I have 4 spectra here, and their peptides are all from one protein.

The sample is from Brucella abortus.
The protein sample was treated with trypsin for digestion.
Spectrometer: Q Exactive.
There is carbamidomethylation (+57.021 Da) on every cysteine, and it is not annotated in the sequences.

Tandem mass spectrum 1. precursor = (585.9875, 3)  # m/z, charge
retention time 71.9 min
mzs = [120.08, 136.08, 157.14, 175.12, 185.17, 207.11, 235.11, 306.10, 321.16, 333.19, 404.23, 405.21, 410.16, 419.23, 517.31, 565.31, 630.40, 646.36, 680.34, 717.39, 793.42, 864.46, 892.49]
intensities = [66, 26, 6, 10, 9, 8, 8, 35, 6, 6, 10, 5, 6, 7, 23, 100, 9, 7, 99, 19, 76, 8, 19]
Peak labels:
y1+ 175.12
y5+ 565.31
y6+ 680.34
y7+ 793.42
y8+ 892.49
b2+ 235.11
b4+ 419.23
b7+ 646.36
b8+ 717.39
b9+ 864.46
y2-NH3+ 321.16
a2+ 207.11
immonium F 120.08
immonium Y 136.08
Peptide candidates: {"YAAIVGAAFVIDGGIYR": "99%"}
Another precursor seems to contribute: GGDAETLEADAVLIATGR (3+, m/z 586.97): y3+ 333.19, y4+ 404.23, y5+ 517.31, y6+ 630.40

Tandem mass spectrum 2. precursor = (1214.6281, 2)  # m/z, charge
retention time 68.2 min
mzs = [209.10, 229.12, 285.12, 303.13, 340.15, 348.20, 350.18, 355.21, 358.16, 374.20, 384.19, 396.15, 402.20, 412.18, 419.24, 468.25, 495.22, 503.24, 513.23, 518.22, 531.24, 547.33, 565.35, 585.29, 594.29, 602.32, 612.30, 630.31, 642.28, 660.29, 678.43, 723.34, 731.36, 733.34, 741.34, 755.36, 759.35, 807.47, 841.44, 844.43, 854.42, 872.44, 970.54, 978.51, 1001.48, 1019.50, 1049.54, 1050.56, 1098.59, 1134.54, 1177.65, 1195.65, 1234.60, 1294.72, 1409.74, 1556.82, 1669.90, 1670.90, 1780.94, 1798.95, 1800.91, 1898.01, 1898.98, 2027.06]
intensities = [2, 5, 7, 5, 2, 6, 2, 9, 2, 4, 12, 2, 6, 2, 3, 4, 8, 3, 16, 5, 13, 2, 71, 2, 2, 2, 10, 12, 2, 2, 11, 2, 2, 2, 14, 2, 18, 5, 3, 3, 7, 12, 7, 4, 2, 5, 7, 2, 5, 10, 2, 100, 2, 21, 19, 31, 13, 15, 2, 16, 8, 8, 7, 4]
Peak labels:
y3+ 355.21
y5+ 565.35
y6+ 678.43
y7+ 807.47
y8+ 970.54
y10+ 1098.59
y11+ 1195.65
y12+ 1294.72
y13+ 1409.74
y14+ 1556.82
y15+ 1669.90
y16+ 1798.95
y17+ 1898.01
y18+ 2027.06
b4+ 303.13
b5+ 402.20
b6+ 531.24
b7+ 630.31
b8+ 759.35
b9+ 872.44
b10+ 1019.50
b11+ 1134.54
y11-H2O+ 1177.65
y16-H2O+ 1780.94
b4-H2O+ 285.12
b5-H2O+ 384.19
b6-H2O+ 513.23
b7-H2O+ 612.30
b8-H2O+ 741.34
b9-H2O+ 854.42
b10-H2O+ 1001.48
a5+ 374.20
a6+ 503.24
a7+ 602.32
a8+ 731.36
internal-HA 209.10
internal-VE 229.12
internal-EVE-H2O 340.15
internal-PLH 348.20
internal-EVE 358.16
internal-PLHA 419.24
internal-PGAYE 518.22
y15+ M+1 1670.90
Peptide candidates: {"TGGSVEVEIFDVPGAYEIPLHAK": "99%"}

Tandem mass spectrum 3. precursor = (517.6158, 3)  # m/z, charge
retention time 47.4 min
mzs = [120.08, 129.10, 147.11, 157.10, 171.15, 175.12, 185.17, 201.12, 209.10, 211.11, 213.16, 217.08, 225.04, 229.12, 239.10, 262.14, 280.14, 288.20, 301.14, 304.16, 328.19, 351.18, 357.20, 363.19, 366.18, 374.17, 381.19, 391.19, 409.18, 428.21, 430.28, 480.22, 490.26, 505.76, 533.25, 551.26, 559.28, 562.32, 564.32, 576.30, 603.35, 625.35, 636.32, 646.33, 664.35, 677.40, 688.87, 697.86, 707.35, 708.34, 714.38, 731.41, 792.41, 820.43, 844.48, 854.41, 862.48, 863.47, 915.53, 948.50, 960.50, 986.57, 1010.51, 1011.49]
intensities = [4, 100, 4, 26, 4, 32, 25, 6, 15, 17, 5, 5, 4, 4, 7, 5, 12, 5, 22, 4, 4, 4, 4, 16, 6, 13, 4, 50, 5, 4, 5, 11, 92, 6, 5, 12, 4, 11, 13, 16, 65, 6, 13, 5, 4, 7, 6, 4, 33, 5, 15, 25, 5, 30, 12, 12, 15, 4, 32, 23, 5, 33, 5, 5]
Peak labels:
y1+ 175.12
y2+ 304.16
y3+ 391.19
y4+ 490.26
y5+ 603.35
y6+ 731.41
y7+ 844.48
y8+ 915.53
y9+ 986.57
y10++ 562.32
b2+ 157.10
b5+ 428.21
b7+ 636.32
b8+ 707.35
b9+ 820.43
b10+ 948.50
b14++ 688.87
y3-NH3+ 374.17
y6-NH3+ 714.38
y6-H2O++ 357.20
a2+ 129.10
internal-IV-CO 185.17
internal-VE-CO 201.12
internal-AH 209.10
internal-VE-H2O 211.11
internal-IV 213.16
internal-SE 217.08
internal-VE 229.12
internal-AAH 280.14
internal-AAHA 351.18
internal-EAAH 409.18
Peptide candidates: {"GVEAAHAALQIVSER": "99%"}
Another precursor seems to contribute: VVDHLLANINVTDK (3+, m/z 517.62): y1+ 147.11, y2+ 262.14, y3+ 363.19, b5+ 564.32, y5+ 576.30, b6+ 677.40, b8+ 862.48

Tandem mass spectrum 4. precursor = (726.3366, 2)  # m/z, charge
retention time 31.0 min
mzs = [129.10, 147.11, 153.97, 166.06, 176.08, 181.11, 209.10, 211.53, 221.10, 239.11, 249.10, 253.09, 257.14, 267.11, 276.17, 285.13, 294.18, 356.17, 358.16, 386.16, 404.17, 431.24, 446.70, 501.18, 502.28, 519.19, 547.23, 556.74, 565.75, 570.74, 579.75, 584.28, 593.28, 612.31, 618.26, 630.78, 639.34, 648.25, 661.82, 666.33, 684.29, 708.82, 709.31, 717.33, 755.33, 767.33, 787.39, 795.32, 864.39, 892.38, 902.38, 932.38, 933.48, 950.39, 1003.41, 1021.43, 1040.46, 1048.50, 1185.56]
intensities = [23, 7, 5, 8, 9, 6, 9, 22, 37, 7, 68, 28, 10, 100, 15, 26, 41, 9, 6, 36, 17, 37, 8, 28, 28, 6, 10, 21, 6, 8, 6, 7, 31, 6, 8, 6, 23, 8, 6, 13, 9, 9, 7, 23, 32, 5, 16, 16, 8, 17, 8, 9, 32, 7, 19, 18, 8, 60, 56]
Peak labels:
y1+ 147.11
y2+ 294.18
y3+ 431.24
y4+ 502.28
y5+ 639.34
y7+ 933.48
y8+ 1048.50
y9+ 1185.56
y9++ 593.28
y10++ 661.82
b2+ 267.11
b3+ 404.17
b4+ 519.19
b7+ 950.39
b8+ 1021.43
b9++ 579.75
y1-H2O+ 129.10
y2-H2O+ 276.17
y9-H2O++ 584.28
b2-H2O+ 249.10
b3-H2O+ 386.16
b4-H2O+ 501.18
b5-H2O+ 648.25
b6-H2O+ 795.32
b7-H2O+ 932.38
b8-H2O+ 1003.41
b9-H2O++ 570.74
a2+ 239.11
p-H2O++ 717.33
internal-HA-CO 181.11
internal-HA 209.10
internal-HD 253.09
internal-FH-CO 257.14
internal-FH 285.13
internal-FHA 356.17
internal-HDFF 547.23
Peptide candidates: {"EHHDFFHAHFK": "99%"}

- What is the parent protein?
  6,7-dimethyl-8-ribityllumazine synthase 2 (ribH2, P61711).

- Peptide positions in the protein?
  TGGSVEVEIFDVPGAYEIPLHAK (40-62), YAAIVGAAFVIDGGIYR (70-86), EHHDFFHAHFK (124-134), GVEAAHAALQIVSER (137-151).

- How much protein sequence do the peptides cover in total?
  The peptides cover 66 of the 158 residues, i.e. 42%.